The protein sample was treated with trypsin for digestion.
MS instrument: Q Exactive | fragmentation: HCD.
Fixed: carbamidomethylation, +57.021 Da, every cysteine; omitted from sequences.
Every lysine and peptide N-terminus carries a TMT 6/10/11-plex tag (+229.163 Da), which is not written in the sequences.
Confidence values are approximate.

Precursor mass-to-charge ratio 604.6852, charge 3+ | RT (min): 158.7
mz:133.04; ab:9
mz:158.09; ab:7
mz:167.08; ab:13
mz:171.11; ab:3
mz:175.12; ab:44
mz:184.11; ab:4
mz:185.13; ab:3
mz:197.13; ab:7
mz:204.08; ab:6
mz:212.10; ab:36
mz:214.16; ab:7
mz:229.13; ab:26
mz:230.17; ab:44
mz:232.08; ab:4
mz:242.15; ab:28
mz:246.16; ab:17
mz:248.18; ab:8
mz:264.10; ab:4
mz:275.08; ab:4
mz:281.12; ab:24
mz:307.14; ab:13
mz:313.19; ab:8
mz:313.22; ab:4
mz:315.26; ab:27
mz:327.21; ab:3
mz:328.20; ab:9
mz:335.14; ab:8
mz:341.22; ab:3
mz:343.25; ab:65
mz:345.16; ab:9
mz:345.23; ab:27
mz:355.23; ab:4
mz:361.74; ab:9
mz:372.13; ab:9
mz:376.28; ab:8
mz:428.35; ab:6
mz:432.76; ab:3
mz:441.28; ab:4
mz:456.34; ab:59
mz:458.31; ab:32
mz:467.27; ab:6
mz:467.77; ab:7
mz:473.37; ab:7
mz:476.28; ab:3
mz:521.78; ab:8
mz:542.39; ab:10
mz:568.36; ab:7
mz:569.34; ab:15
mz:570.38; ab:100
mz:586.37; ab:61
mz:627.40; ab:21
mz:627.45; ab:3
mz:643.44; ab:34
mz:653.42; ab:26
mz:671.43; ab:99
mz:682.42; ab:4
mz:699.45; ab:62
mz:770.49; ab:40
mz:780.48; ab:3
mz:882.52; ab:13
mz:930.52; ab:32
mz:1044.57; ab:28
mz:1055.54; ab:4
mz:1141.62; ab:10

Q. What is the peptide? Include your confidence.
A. {"ILNTPNCALQIVAR": 0.99}

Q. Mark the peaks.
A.
* 175.12 = y(1)
* 246.16 = y(2)
* 345.23 = y(3)
* 458.31 = y(4)
* 586.37 = y(5)
* 699.45 = y(6)
* 770.49 = y(7)
* 930.52 = y(8)
* 1044.57 = y(9)
* 1141.62 = y(10)
* 343.25 = b(1)
* 456.34 = b(2)
* 570.38 = b(3)
* 671.43 = b(4)
* 882.52 = b(6)
* 158.09 = y(1)-NH3
* 229.13 = y(2)-NH3
* 327.21 = y(3)-H2O
* 328.20 = y(3)-NH3
* 441.28 = y(4)-NH3
* 569.34 = y(5)-NH3
* 682.42 = y(6)-NH3
* 653.42 = b(4)-H2O
* 315.26 = a(1)
* 428.35 = a(2)
* 542.39 = a(3)
* 643.44 = a(4)
* 171.11 = int. VA
* 184.11 = int. PN-CO
* 185.13 = int. AL
* 204.08 = int. CA-CO
* 212.10 = int. PN
* 214.16 = int. LQ-CO
* 232.08 = int. CA
* 242.15 = int. LQ
* 275.08 = int. NC
* 313.19 = int. ALQ
* 341.22 = int. QIV
* 345.16 = int. CAL
* 355.23 = int. LQI
* 372.13 = int. PNC
* 133.04 = imm C(cam)
* 230.17 = tag ion

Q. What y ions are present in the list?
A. y1, y2, y3, y4, y5, y6, y7, y8, y9 and y10.

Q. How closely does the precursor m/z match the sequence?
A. m/z calculated: 604.6836. Resulting error: +2.6 ppm.

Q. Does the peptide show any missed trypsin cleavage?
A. No missed sites.

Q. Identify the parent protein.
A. Stromal cell-derived factor 1 (CXCL12, P48061), residues 49 to 62.